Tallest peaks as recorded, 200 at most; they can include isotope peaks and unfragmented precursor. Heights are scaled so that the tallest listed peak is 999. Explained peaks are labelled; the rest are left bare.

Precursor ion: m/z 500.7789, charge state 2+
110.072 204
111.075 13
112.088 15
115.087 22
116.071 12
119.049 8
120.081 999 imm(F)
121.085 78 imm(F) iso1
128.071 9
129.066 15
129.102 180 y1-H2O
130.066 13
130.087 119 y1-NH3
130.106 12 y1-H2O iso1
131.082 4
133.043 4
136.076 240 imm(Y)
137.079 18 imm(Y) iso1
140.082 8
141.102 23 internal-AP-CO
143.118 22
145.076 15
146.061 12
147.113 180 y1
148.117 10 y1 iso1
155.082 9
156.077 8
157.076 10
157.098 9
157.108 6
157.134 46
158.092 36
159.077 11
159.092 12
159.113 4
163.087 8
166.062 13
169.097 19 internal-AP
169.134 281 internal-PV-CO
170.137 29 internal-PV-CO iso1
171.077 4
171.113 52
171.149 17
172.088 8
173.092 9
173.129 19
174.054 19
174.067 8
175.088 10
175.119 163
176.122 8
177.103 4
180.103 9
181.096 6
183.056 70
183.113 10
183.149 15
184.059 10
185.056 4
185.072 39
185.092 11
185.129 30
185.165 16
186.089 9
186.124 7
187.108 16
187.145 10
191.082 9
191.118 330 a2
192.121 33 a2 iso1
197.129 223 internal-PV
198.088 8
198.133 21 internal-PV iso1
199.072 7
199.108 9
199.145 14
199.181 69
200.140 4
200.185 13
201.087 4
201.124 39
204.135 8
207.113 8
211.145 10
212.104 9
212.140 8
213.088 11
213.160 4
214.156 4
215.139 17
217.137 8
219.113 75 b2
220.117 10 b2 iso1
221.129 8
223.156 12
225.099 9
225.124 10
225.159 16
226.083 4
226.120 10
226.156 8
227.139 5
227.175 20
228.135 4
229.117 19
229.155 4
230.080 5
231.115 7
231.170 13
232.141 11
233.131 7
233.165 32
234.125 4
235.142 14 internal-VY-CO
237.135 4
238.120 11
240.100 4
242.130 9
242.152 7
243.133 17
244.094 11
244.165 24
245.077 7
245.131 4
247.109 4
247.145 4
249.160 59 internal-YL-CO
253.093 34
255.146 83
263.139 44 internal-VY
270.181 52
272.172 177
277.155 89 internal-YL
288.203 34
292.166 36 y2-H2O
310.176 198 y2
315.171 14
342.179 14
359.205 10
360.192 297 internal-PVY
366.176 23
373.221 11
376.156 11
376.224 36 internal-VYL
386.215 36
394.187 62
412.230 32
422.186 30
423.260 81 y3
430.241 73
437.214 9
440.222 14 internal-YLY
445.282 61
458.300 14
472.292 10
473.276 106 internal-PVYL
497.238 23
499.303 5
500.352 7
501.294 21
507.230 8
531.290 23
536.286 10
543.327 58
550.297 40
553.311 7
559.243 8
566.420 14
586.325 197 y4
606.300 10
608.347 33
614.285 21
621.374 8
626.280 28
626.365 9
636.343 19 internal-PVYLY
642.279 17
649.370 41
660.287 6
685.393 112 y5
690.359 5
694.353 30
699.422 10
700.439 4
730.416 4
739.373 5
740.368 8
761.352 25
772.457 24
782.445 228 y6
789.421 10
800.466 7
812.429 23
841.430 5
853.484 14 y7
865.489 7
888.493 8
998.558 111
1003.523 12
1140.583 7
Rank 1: FAPVYLYK
Est. probability: 99%
PTMs: none; Elemental formula: C52H73N9O11; Theoretical neutral mass: 999.5430 Da; Intensity explained: 58%; Bond coverage: 7 of 7; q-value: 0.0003; Measured neutral mass: 999.543 Da

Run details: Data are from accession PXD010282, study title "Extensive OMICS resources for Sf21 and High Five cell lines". The study covers Spodoptera frugiperda and Trichoplusia ni. Sample conditions: strain: Sf21; material: cells; extract: tryptic peptides, high pH reversed-phase prefractionated; method: MaxQuant Andromeda peak list, HCD FTMS. Proteolysis: trypsin. Processing: isotope clusters collapsed and converted to charge 1; other peaks left as measured.